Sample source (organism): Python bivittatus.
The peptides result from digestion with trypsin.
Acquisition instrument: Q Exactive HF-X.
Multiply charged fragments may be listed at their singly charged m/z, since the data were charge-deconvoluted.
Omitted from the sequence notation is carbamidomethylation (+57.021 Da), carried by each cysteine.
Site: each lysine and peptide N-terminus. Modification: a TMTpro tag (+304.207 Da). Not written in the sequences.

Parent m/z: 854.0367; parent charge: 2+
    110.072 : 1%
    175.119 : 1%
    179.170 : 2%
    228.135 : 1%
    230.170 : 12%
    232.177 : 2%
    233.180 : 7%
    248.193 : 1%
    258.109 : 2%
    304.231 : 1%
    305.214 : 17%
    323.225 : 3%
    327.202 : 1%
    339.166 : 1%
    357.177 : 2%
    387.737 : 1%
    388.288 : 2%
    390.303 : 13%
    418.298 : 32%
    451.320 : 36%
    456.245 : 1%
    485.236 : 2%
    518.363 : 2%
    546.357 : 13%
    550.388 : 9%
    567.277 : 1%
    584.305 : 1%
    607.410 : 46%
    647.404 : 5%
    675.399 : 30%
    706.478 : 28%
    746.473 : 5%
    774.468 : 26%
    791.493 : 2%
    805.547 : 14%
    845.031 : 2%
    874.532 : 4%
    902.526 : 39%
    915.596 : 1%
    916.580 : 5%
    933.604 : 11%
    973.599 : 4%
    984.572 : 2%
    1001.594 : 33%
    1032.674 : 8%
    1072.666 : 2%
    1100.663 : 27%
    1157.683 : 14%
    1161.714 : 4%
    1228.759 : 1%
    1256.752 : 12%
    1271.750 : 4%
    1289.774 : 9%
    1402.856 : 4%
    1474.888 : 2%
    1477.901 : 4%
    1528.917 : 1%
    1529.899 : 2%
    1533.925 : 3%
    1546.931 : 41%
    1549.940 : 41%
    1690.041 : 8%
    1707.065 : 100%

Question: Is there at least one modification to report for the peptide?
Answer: No, none to report.

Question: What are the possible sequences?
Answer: IQEVQVVGVK (0.99)

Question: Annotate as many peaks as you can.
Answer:
* 1707.065 = precursor
* 607.410 = y3
* 902.526 = b5
* 451.320 = y1
* 1001.594 = b6
* 418.298 = b1
* 675.399 = b3
* 706.478 = y4
* 1100.663 = b7
* 774.468 = b4
* 305.214 = tag ion
* 805.547 = y5
* 1157.683 = b8
* 546.357 = b2
* 390.303 = a1
* 1256.752 = b9
* 933.604 = y6
* 1289.774 = y9
* 550.388 = y2
* 1032.674 = y7
* 746.473 = a4
* 916.580 = y6-NH3
* 647.404 = a3
* 1161.714 = y8
* 973.599 = a6
* 874.532 = a5
* 258.109 = int QE
* 485.236 = int QEVQ
* 518.363 = a2
* 845.031 = precursor-H2O(2+)
* 357.177 = int QEV
* 984.572 = b6-NH3
* 1072.666 = a7
* 228.135 = int VQ
* 456.245 = int EVQV
* 339.166 = int QEV-H2O
* 1228.759 = a9
* 327.202 = int VQV

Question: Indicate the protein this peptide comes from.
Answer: Medium-chain acyl-CoA ligase ACSF2, mitochondrial (LOC103058749, A0A9F5JA15), residues 147 to 156.

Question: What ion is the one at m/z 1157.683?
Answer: The peak at m/z 1157.683 is assigned to b8, which represents the first 8 residues (IQEVQVVG), charge 1+.

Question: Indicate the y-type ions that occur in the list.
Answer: y1, y2, y3, y4, y5, y6, y7, y8 and y9.